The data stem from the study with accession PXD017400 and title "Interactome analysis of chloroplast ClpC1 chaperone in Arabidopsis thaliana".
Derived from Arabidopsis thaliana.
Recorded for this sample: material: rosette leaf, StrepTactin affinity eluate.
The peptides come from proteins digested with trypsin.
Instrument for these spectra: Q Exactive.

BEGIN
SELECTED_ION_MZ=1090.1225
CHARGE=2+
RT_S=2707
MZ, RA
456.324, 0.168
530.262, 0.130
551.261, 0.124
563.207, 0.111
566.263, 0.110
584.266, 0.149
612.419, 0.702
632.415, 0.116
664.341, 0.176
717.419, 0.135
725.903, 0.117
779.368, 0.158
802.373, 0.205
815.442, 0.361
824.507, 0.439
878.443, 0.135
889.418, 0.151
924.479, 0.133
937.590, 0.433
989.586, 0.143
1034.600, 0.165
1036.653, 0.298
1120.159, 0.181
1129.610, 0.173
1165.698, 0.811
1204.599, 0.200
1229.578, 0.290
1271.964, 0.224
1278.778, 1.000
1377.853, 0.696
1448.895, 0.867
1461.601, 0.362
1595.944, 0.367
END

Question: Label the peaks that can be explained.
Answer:
- 530.262: internal PGDLF
- 566.263: b7-H2O
- 584.266: b7
- 612.419: y5
- 802.373: b9
- 824.507: y7
- 937.590: y8
- 989.586: y18²⁺
- 1036.653: y9
- 1165.698: y10
- 1278.778: y11
- 1377.853: y12
- 1448.895: y13
- 1595.944: y14

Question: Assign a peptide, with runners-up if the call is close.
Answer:
1. GGSPGDLFAVIEVIPDPVLKR, probability 90%

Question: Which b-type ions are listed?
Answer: b7 and b9.

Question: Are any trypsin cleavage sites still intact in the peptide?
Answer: Missed cleavage count: 1; located after K20.

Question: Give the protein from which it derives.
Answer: Uncharacterized protein (C24_LOCUS20762, A0A5S9Y0X2), residues 346 to 366 (shared; other genes: 5).

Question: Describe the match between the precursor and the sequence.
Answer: By calculation the m/z is 1090.1097, which means an error of +11.7 ppm.